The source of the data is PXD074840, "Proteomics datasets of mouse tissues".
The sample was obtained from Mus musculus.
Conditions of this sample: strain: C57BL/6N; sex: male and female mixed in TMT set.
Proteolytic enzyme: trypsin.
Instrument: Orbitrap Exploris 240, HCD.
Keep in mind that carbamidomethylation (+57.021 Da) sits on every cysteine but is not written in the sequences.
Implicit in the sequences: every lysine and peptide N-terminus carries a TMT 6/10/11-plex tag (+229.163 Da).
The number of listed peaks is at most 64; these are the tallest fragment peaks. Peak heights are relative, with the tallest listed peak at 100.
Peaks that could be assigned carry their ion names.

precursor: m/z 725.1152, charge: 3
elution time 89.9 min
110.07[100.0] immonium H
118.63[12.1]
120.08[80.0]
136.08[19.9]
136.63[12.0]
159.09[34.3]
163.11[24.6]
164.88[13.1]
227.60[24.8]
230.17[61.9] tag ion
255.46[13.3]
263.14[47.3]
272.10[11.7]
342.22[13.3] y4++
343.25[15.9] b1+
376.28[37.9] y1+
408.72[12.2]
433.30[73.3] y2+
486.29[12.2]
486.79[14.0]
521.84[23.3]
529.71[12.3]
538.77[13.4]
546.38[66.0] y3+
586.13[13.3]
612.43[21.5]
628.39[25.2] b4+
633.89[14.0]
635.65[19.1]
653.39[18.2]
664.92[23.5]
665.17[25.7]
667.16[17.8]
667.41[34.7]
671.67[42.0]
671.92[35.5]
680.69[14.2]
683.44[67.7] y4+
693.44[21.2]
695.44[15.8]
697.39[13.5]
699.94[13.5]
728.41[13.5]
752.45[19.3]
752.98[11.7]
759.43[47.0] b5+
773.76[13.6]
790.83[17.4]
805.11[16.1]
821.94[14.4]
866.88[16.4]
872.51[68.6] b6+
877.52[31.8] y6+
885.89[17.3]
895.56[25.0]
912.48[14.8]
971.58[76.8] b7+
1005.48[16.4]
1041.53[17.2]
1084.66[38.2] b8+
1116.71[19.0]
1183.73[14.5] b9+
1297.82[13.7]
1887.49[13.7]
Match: LLGN[Deamidated]MIVIVLGHHLGK (95%)
PTMs: deamidation on N4; Elemental formula: C95[13C]8H175N23[15N]2O23S; Calculated mass: 2172.3222 Da; Precursor mass error: +0.7 ppm; Backbone bonds with an ion: 12 of 15; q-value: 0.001